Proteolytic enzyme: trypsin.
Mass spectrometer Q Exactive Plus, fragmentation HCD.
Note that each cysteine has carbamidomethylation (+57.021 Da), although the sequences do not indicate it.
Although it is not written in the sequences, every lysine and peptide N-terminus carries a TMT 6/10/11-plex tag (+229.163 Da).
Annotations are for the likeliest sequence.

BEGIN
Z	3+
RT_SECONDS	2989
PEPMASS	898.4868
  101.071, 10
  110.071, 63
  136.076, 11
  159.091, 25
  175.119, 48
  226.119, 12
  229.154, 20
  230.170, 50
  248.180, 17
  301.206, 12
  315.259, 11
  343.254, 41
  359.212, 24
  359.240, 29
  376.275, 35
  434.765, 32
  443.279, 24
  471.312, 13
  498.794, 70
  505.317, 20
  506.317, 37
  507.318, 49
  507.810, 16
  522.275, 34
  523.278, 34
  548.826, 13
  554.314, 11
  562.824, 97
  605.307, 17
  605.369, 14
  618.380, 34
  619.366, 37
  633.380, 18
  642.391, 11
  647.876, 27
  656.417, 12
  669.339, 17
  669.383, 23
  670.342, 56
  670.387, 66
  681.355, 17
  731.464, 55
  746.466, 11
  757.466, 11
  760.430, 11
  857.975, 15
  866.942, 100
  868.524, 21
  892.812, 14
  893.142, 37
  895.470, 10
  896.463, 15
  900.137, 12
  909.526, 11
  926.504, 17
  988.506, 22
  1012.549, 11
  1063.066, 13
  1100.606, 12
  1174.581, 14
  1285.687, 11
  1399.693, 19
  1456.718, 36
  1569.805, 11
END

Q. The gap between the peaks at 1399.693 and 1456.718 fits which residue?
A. gap=57.025; residue=glycine (G); residue mass=57.021

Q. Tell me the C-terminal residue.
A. R, that is, arginine.

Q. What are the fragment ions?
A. b8(2+) = 562.824; b7(2+) = 498.794; Imm-H = 110.071; b5 = 731.464; intact tag = 230.170; y1 = 175.119; p-NH3(3+)+i = 893.142; b9(2+) = 619.366; y13 = 1456.718; b4 = 618.380; b6(2+) = 434.765; y3 = 359.240; b10(2+) = 647.876; Imm-W = 159.091; y9 = 988.506; b6 = 868.524; y12 = 1399.693; y10 = 1174.581; p-NH3(3+) = 892.812; b3 = 471.312; b1 = 301.206; internal PQ = 226.119; b12(2+) = 760.430; y14 = 1569.805; b8-NH3(2+) = 554.314; Imm-Q = 101.071

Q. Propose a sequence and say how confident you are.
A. AAVFIHQQLGPQWNELASDALR
Est. probability: 0.99

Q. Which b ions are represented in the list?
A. b1, b3, b4, b5, b6, b7, b8, b9, b10 and b12.

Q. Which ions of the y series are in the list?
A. y1, y3, y9, y10, y12, y13 and y14.

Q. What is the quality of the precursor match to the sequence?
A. Since the calculated m/z is 898.4836, the error works out to +3.6 ppm.